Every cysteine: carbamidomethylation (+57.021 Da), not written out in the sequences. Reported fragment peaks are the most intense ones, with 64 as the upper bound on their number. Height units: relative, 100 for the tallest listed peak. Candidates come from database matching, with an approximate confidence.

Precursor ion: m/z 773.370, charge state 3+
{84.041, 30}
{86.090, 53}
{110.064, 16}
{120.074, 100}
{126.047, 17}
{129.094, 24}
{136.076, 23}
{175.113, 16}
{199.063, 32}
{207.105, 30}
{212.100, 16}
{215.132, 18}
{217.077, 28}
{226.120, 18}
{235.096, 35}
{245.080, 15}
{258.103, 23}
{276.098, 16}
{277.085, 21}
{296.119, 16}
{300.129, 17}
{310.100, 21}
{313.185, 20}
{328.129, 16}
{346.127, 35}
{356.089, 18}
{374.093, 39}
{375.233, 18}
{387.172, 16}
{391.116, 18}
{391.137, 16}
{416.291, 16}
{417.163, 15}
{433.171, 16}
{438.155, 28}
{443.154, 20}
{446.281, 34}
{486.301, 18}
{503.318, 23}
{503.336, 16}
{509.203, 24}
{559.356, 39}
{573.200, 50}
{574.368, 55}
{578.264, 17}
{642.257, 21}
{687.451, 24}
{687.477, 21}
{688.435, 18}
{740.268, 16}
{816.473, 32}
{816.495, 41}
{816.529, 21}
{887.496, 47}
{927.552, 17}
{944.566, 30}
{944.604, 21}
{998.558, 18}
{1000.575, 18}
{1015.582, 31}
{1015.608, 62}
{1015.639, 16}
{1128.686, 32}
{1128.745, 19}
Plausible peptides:
#1 ESFS[Phospho]PSEM[Oxidation]QAIAQELASLRK [medium, 80%]
#2 ES[Phospho]FSPSEM[Oxidation]QAIAQELASLRK [very low, 10%]
#3 something else [very low, 10%]
Protein: UPF0435 protein YfkK (yfkK, O35019); Residues: 52-71; Protein's organism: Bacillus subtilis; Neutral mass: 2317.088 Da
Peak assignments for the first candidate: 416.291 is y3, 433.171 is b4-H3PO4, 486.301 is y4-NH3, 503.336 is y4, 574.368 is y5, 687.451 is y6, 816.495 is y7, 944.566 is y8, 998.558 is y9-NH3, 1015.582 is y9, 1128.686 is y10

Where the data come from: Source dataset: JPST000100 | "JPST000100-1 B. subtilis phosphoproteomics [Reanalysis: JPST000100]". Species sampled: Bacillus subtilis. Sample conditions: extract: phosphopeptide enrichment. The peptides result from digestion with trypsin. MS/MS acquired on TripleTOF 5600.